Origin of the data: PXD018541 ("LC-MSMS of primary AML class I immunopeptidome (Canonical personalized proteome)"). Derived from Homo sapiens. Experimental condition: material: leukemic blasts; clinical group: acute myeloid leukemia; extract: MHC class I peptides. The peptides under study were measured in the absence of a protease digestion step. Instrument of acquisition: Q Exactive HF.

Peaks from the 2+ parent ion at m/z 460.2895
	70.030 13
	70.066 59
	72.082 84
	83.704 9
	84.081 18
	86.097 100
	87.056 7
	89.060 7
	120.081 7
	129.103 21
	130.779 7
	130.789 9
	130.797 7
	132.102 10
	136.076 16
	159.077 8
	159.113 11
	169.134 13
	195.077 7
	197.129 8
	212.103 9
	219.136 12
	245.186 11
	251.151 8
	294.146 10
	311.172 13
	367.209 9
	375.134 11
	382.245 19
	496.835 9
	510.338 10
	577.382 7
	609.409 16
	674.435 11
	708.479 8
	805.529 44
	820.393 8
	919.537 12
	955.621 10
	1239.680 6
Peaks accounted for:
132.102  y(1)
245.186  y(2)
382.245  y(3)
510.338  y(4)
609.409  y(5)
708.479  y(6)
805.529  y(7)
212.103  b(2)
311.172  b(3)
195.077  b(2)-NH3
294.146  b(3)-NH3
87.056  a(1)
169.134  int(PV-CO)
197.129  int(PV)
251.151  int(HL)
674.435  int(PVVKHL)
70.066  P immonium
72.082  V immonium
84.081  K-NH3 immonium
86.097  L/I immonium
Peptide call: NPVVKHLL, probability 99%
PTMs: none | Chemical formula: C43H74N12O10 | Bond coverage: 7 of 7 | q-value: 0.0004 | Source protein: Serine/threonine-protein phosphatase 6 regulatory subunit 1 (PPP6R1, Q9UPN7) | Neutral mass: 918.564 Da